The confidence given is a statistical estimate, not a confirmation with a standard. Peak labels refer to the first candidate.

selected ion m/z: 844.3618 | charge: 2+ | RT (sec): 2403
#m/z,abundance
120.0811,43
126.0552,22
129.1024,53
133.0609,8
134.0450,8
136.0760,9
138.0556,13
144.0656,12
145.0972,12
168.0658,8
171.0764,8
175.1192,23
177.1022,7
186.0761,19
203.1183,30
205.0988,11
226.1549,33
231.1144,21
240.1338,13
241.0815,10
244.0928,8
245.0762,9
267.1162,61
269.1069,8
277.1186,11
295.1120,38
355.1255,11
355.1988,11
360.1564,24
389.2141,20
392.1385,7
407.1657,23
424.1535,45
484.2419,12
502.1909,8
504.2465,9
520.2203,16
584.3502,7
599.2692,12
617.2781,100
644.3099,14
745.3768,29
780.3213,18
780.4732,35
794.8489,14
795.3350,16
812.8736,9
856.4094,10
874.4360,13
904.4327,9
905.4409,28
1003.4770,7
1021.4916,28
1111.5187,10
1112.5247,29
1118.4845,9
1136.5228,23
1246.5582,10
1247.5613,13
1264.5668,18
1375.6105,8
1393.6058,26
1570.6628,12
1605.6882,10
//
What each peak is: y1 +D = 134.0450, y4 +KEE = 520.2203, y5 +P = 617.2781, y6 +K = 745.3768, y8 +FE = 1021.4916, y9 +D = 1136.5228, y10 +Q = 1264.5668, y11 +E = 1393.6058, b2 +M(+15.99)F = 295.1120, b3 +E = 424.1535, y2-H2O = 245.0762, y5-H2O = 599.2692, y7-H2O = 856.4094, y8-H2O = 1003.4770, y9-H2O = 1118.4845, y10-H2O = 1246.5582, y10-NH3 = 1247.5613, y11-H2O = 1375.6105, b2-CH4SO = 231.1144, b3-CH4SO = 360.1564, a2 = 267.1162, int. KP = 226.1549, int. QD = 244.0928, int. FE = 277.1186, int. EKP = 355.1988, int. PKEE = 484.2419, imm F = 120.0811
Top candidate: M(+15.99)FEQDFEKPKEED (0.99)
Calculated mass: 1686.7083 Da; Precursor error: +0.4 ppm; Matched intensity: 53%; Cleavages seen: 8 of 12; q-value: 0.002; Taxon: Homo sapiens; Residues the ladder does not order: M1-F2, F6-E7, K10-E12

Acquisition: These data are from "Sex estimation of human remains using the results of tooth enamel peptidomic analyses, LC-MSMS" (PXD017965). The biological material was derived from Homo sapiens. Experimental condition: material: tooth enamel (archaeological remains). No protease was used to prepare these peptides. Tandem mass spectra were obtained on Q Exactive.